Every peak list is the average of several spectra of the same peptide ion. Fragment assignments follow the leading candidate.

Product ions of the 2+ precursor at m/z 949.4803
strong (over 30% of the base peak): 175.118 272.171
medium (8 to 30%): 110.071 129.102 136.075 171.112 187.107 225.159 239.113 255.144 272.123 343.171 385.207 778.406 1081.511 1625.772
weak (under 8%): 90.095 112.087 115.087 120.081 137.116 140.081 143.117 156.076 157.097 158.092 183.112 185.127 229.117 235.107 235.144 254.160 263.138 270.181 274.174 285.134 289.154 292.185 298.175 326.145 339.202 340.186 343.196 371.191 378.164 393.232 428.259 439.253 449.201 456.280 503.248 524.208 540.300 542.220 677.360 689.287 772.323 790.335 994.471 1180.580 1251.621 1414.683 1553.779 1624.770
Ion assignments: y2 +HK(+8.01) (292.185); y3 +T (393.232); y4 +F (540.300); y5 +H (677.360); y6 +T (778.406); y8 +TD (994.471); y9 +S (1081.511); y10 +V (1180.580); y11 +A (1251.621); y12 +Y (1414.683); b2 +LG (171.112); b3 +V (270.181); b4 +D (385.207); y1-H2O (137.116); y2-H2O (274.174); a2 (143.117); internal GVD (272.123); internal GVDV (371.191); internal DVY (378.164); internal DVYA (449.201); imm(H) (110.071); imm(F) (120.081); imm(Y) (136.075)
ID: LGVDVYAVSTDTHFTHK(+8.01)
Confidence: 99%
Modifications: a heavy SILAC label on K17; Monoisotopic mass: 1896.9461 Da; Bonds covered: 13 of 16; Protein match: Alkyl hydroperoxide reductase C (ahpC, P0AE08); Residues whose order the peaks leave open: L1-G2, T10-D11, H16-K17

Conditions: The analysed material came from Escherichia coli. MS2 fragmentation method: HCD.